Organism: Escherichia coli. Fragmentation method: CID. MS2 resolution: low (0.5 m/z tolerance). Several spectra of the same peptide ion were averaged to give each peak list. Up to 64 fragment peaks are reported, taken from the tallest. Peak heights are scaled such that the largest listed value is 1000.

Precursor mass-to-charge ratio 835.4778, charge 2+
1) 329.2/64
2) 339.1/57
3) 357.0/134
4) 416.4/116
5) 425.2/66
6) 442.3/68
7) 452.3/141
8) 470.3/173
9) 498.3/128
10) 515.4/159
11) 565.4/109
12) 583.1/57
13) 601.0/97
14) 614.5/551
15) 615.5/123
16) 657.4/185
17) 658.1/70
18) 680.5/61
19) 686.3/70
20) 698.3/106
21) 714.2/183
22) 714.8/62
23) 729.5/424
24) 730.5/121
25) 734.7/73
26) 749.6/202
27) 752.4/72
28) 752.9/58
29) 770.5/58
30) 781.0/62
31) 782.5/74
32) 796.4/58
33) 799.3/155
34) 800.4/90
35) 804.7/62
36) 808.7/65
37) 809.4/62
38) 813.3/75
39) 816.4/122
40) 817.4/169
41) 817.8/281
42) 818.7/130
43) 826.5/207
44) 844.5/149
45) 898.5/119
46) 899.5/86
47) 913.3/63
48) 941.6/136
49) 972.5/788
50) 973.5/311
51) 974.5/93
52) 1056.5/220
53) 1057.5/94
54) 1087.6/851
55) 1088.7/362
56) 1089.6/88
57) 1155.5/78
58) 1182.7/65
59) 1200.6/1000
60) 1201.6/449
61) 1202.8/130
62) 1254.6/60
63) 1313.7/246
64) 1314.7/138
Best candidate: ATALILDKDDVVQLR
Estimated probability: 99%
Modifications: none
Molecular formula: C73H128N20O24
Intensity explained: 75%
Bond coverage: 11 of 14
From protein: Multidrug resistance protein MdtE (mdtE, P37636)
Residues: 317-331
Residues the ladder does not order: A1-T2, Q13-R15
Annotation:
416.4  y3
515.4  y4
614.5  y5
729.5  y6
844.5  y7
972.5  y8
1087.6  y9
1200.6  y10
601.0  y10++
1313.7  y11
657.4  y11++
714.2  y12++
749.6  y13++
357.0  b4
470.3  b5
698.3  b7
941.6  b9
1056.5  b10
1155.5  b11
1254.6  b12
498.3  y4-NH3
1182.7  y10-H2O
339.1  b4-H2O
452.3  b5-H2O
565.4  b6-H2O
680.5  b7-H2O
809.4  b8-NH3
329.2  a4
442.3  a5
615.5  y5 isotope
730.5  y6 isotope
973.5  y8 isotope
1057.5  b10 isotope
1088.7  y9 isotope
1201.6  y10 isotope
1314.7  y11 isotope